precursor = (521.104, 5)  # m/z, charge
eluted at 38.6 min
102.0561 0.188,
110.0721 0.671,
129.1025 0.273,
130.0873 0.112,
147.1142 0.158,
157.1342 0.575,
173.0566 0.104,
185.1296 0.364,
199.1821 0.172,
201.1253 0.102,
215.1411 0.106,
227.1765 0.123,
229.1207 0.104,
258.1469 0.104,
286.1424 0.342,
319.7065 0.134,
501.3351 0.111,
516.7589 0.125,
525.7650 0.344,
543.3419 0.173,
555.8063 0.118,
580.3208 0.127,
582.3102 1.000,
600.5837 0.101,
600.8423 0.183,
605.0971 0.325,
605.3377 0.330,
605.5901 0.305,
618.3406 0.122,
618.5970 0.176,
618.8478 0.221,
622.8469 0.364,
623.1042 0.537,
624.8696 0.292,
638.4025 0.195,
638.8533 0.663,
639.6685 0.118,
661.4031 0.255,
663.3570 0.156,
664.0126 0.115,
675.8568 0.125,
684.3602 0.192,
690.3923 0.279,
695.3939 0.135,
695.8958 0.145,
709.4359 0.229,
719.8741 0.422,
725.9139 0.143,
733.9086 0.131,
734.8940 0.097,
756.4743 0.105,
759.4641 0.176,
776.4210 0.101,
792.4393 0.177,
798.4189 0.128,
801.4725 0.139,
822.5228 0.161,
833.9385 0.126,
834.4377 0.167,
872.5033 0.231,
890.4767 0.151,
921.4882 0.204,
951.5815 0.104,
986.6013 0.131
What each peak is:
  110.07 Imm-H
  157.13 a2
  185.13 b2
  129.10 y1-H2O
  872.50 b8
  709.44 y6
  638.40 y5
  102.06 Imm-E
  822.52 y7
  147.11 y1
  890.48 b16^2+
  319.71 y5^2+
  130.09 y1-NH3
  258.15 y2-NH3
  776.42 b14^2+
Candidate peptides:
1. LAVGRFDLIHTVDNVELAHILQK, probability 90%
Modified residues: none; Calculated monoisotopic mass: 2600.4439 Da; Explained intensity: 26%; Residues whose order the peaks leave open: L1-A2, V3-L8, I9-N14, V15-E16, H19-Q22
Likely also present: GDLLLEEMSSALRK (3+, m/z 521.28): b2 173.06, b3 286.14, y6 661.40, y7 792.44, y8 921.49

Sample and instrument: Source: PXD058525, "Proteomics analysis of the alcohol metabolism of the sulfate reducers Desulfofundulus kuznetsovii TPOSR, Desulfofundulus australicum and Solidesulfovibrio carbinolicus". Conditions of this sample: material: cells; genotype: wild type; treatment: electron donor: methanol; dose: 20 mM; medium: sulfate basal medium with cobalt and vitamin B12; time: mid-exponential phase. The peptides come from proteins digested with trypsin. Recorded with HCD fragmentation (instrument: Orbitrap Exploris 480).